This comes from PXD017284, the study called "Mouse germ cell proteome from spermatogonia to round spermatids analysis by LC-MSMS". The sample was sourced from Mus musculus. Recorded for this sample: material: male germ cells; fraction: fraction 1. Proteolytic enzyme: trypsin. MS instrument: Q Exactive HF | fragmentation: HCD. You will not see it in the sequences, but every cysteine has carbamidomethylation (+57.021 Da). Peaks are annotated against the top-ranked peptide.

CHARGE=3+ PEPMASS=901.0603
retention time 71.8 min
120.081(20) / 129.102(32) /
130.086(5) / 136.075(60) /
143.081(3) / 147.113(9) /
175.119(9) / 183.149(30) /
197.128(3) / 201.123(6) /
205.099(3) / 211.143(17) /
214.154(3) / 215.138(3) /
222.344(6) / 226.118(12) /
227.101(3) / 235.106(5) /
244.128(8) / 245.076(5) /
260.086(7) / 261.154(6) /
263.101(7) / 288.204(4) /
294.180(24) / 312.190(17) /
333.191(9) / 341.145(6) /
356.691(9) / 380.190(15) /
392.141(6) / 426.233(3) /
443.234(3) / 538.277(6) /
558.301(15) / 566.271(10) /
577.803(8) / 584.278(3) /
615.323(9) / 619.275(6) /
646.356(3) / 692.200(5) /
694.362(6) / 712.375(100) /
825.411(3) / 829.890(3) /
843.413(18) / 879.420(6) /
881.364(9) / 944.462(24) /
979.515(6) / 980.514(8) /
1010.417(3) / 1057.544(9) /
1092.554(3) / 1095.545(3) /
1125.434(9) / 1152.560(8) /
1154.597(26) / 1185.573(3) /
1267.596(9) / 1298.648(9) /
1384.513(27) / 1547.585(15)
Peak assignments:
y1 +K 147.113
y2 +W 333.191
y4 +PQ 558.301
y5 +G 615.323
y6 +P 712.375
y6 2+ 356.691
y7 +M 843.413
y8 +T 944.462
y9 +L 1057.544
y10 +P 1154.597
y10 2+ 577.803
b5 619.275
b7 +FD 881.364
b8 +E 1010.417
b9 +D 1125.434
b12 +SGD 1384.513
b13 +Y 1547.585
y1-H2O 129.102
y1-NH3 130.086
internal PL-CO 183.149
internal LT-H2O 197.128
internal PL 211.143
internal LT 215.138
internal PQ 226.118
internal FD-CO 235.106
internal DE 245.076
internal DSG 260.086
internal FD 263.101
internal PLT-H2O 294.180
internal PLT 312.190
internal PGPQ 380.190
internal EFD 392.141
internal PLTM 443.234
internal PGPQW 566.271
immonium F 120.081
immonium Y 136.075
Best candidate: KMTEEFDEDSGDYPLTMPGPQWK
Certainty: 0.99
Mods: none | Monoisotopic mass: 2700.1724 Da | Error: -4.9 ppm | Share of listed intensity explained: 81% | Backbone bonds with an ion: 14 of 22 | Taxon: Mus musculus